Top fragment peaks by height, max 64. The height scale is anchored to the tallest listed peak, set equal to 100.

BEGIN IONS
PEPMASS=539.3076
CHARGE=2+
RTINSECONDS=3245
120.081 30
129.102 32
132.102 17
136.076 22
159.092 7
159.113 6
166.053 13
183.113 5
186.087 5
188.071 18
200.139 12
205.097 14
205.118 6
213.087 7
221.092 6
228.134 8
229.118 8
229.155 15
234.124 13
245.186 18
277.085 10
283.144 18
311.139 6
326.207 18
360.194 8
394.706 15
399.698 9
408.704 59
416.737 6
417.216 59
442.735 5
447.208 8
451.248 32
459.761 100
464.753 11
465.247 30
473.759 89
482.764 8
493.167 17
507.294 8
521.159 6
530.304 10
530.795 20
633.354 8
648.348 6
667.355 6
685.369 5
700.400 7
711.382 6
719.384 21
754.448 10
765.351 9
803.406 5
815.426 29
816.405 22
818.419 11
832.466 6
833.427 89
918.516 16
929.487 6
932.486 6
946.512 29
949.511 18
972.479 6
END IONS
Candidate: KSREFANLI (0.98)
PTMs: none
Mass error: +2.6 ppm
Bond coverage: 5 of 8
Protein match: Transmembrane and coiled-coil domain protein 3 (TMCC3, Q9ULS5)
Protein's organism: Homo sapiens
Observed mass: 1076.601 Da
Peak identities: b8^2 473.759, b7 833.427, b7^2 417.216, b7-NH3^2 408.704, b8-NH3^2 465.247, Imm-F 120.081, b8 946.512, b7-NH3 816.405, b6 719.384, precursor-NH3^2 530.795, y2 245.186, y8 949.511, y1 132.102, a8 918.516, NL-CO internal 200.139, b8-H2O^2 464.753, precursor-H2O^2 530.304, NL internal 228.134, b6^2 360.194, b8-NH3 929.487, b5 648.348, y8-NH3 932.486, AN internal 186.087

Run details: The sample was taken from Homo sapiens. The sample: extract: HLA-I bound peptides (immunoprecipitation). Sample preparation did not include digestion with a protease. Which instrument and fragmentation? Orbitrap Fusion Lumos and HCD.